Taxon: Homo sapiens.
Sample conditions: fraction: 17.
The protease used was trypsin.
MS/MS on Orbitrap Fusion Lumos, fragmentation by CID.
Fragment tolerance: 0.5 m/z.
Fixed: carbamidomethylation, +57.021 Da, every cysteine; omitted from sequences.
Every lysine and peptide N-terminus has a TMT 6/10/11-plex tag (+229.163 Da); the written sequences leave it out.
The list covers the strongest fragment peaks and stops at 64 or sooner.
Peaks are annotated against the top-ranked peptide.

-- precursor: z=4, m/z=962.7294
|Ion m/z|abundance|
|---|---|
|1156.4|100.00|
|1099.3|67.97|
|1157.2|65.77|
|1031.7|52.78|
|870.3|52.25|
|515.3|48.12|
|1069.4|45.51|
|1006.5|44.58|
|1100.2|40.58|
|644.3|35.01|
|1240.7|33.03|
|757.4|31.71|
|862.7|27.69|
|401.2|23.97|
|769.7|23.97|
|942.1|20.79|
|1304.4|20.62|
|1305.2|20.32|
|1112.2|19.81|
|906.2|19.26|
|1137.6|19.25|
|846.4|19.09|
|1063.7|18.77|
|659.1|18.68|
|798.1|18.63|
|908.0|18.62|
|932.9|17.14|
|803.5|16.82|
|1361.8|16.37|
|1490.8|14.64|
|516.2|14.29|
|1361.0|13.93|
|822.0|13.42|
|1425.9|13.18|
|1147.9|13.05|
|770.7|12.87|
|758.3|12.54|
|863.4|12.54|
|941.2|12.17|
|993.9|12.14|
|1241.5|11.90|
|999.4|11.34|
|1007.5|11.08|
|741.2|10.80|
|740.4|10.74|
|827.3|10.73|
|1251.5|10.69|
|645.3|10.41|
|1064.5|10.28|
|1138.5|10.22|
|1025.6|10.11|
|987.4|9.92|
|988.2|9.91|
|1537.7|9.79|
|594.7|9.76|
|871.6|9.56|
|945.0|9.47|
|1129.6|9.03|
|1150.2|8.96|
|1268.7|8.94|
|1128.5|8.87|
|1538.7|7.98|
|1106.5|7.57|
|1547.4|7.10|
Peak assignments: 401.2: y3+, 515.3: y4+, 516.2: y4+ M+1, 644.3: y5+, 645.3: y5+ M+1, 659.1: b8++, 740.4: y6-NH3+ or b9++, 757.4: y6+, 758.3: y6+ M+1, 798.1: b10++, 862.7: b11++, 870.3: y7+, 906.2: b12++, 999.4: y8+, 1006.5: b14++, 1063.7: b15++, 1099.3: b16++, 1128.5: y9+, 1156.4: b17++, 1268.7: b20++, 1304.4: b21++, 1361.0: b22++, 1537.7: y14+, 1538.7: y14+ M+1
First choice: KMAVDALEYDESAEDANPAGALEEILENPER, very high
Mods: only the fixed ones; Molecular formula: C159[13C]8H265N39[15N]2O60S; Monoisotopic mass: 3846.8875 Da; Mass error: +0.3 ppm; Share of listed intensity explained: 48%; Backbone bonds with an ion: 17 of 30; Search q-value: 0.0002; Protein match: Transcription elongation factor SPT6 (SUPT6H, Q7KZ85); Residues: 1068-1098; Neutral mass: 3846.888 Da